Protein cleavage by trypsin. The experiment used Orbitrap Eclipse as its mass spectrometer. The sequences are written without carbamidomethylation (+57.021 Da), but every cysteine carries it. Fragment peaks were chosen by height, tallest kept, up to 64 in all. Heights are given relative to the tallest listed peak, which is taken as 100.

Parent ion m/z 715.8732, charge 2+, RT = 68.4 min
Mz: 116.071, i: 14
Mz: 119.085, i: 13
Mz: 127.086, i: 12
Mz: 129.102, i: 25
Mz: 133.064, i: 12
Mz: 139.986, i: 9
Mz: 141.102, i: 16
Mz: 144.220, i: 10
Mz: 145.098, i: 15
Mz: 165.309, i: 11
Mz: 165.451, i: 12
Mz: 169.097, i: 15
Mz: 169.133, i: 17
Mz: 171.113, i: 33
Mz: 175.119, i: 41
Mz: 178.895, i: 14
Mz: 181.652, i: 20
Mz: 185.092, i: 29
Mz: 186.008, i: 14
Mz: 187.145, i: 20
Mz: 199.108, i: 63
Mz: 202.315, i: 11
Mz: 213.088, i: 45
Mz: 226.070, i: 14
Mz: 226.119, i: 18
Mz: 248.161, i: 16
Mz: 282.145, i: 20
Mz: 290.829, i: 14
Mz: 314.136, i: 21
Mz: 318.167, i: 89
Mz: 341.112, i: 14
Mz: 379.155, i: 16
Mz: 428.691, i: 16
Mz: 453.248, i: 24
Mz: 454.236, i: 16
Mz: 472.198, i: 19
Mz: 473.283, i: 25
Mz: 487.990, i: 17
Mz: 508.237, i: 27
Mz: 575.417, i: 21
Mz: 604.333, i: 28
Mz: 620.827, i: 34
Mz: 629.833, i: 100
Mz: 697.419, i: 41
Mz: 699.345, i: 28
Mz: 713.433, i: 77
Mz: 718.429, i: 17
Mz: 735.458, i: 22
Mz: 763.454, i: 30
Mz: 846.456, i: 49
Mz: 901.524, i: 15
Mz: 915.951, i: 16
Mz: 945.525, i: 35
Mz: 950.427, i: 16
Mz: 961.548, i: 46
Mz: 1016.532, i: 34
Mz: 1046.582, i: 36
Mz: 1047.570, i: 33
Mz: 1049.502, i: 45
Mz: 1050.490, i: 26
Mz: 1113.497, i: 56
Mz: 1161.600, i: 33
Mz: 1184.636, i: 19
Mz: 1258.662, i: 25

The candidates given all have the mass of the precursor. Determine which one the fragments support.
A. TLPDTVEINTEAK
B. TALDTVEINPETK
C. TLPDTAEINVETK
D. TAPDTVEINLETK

Option D. Ion matches (b and y): 0 for A, 3 for B, 1 for C and 8 for D.

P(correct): 99%
Peak labels:
* 129.102 = y1-H2O
* 145.098 = a2
* 248.161 = y2
* 314.136 = internal PDT
* 604.333 = y5
* 620.827 = y11-H2O++
* 629.833 = y11++
* 846.456 = y7
* 945.525 = y8
* 1046.582 = y9
* 1161.600 = y10
* 1258.662 = y11